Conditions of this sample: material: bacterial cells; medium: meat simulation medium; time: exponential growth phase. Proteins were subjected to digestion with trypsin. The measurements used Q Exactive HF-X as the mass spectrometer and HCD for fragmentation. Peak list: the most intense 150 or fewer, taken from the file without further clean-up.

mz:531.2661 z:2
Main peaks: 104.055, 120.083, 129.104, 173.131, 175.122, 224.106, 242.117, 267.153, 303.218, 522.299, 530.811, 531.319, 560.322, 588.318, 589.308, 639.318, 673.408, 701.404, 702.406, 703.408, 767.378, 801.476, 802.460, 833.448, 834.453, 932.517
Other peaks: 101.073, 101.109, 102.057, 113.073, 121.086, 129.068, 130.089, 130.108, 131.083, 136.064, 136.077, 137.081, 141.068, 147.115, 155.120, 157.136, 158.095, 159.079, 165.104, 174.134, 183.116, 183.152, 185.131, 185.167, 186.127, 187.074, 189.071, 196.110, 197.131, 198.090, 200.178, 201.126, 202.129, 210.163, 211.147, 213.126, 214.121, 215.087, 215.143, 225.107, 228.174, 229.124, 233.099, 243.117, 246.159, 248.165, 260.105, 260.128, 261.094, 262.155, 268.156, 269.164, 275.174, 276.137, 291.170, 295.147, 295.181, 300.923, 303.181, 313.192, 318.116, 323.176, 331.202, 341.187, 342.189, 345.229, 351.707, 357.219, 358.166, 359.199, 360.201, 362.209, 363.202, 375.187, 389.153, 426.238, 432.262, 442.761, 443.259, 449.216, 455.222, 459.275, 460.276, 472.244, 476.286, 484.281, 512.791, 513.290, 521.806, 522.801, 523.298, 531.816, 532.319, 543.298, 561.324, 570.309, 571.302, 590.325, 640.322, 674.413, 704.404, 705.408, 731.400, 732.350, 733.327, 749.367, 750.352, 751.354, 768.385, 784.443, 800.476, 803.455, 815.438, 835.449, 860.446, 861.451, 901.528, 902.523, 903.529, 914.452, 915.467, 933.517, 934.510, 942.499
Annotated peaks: [(120.08, "imm F"), (129.10, "y(1)-H2O"), (267.15, "a(2)"), (639.32, "y(5)"), (767.38, "y(6)"), (750.35, "y(6)-NH3"), (136.08, "imm Y"), (101.07, "imm Q"), (147.12, "y(1)"), (914.45, "y(7)"), (295.15, "b(2)"), (101.11, "imm K"), (130.09, "y(1)-NH3"), (749.37, "y(6)-H2O"), (362.21, "y(3)"), (121.09, "imm F+i"), (768.39, "y(6)+i"), (268.16, "a(2)+i"), (640.32, "y(5)+i"), (130.11, "y(1)-H2O+i"), (751.35, "y(6)-NH3+i"), (375.19, "y(6)-H2O^2"), (248.17, "y(2)"), (449.22, "y(7)-NH3^2"), (137.08, "imm Y+i")]
Peptide call: FFQYNNTK
Conf.: 0.99
Elemental formula: C50H68N12O14 | Theoretical neutral mass: 1060.4978 Da | Precursor error: +18.7 ppm | Explained intensity: 22% | Bond coverage: 6 of 7 | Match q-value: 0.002 | Protein's organism: Carnobacterium maltaromaticum
Further peaks fit a co-eluting peptide: GTTVIENVAR, 2+, precursor 530.30. Ions: b(2) 159.08, y(1) 175.12, y(2) 246.16, b(3) 260.13, y(3) 345.23, b(4) 359.20, y(4) 459.28, y(5) 588.32, y(6) 701.40, y(7) 800.48, y(8) 901.53